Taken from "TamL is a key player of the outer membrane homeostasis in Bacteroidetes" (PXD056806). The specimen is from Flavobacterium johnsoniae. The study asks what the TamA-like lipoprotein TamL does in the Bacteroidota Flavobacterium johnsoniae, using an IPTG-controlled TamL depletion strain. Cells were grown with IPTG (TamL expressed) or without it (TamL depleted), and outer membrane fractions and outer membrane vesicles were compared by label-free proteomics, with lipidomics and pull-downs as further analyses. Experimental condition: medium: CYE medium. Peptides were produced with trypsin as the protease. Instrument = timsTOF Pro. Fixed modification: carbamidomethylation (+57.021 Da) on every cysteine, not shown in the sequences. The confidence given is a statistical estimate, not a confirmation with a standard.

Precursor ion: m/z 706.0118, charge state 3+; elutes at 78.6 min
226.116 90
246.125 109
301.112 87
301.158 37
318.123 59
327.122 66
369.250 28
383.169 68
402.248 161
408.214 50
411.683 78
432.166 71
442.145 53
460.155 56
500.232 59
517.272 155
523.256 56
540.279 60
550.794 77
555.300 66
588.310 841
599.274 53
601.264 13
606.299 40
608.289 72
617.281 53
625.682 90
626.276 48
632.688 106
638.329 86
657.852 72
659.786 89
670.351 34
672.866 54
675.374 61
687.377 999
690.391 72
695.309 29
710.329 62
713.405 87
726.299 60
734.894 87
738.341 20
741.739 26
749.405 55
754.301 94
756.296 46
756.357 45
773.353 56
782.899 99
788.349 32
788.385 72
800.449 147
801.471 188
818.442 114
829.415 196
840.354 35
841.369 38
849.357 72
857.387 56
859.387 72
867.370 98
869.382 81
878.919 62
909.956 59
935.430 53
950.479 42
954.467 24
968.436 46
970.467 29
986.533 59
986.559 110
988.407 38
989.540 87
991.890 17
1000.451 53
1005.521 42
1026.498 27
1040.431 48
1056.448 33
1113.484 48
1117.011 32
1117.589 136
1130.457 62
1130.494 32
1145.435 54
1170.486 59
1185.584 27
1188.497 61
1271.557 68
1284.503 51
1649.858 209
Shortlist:
- DESQPNTLNMWIVADNLR | strong, 90%
Formula: C90H142N26O31S
Calculated mass: 2115.0055 Da
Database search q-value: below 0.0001
From protein: Aspartate-semialdehyde dehydrogenase (asd, A0A1J7BVL8)
Observed mass: 2115.014 Da
Stretches of unproven order: D1-T7, L8-N9, N16-R18
Ions assigned: 402.248 -> y3, 517.272 -> y4, 588.310 -> y5, 687.377 -> y6, 800.449 -> y7, 986.533 -> y8, 1117.589 -> y9, 672.866 -> y11++, 1130.494 -> b10, 670.351 -> y6-NH3, 754.301 -> b7-H2O, 867.370 -> b8-H2O, 540.279 -> int(PNTLN)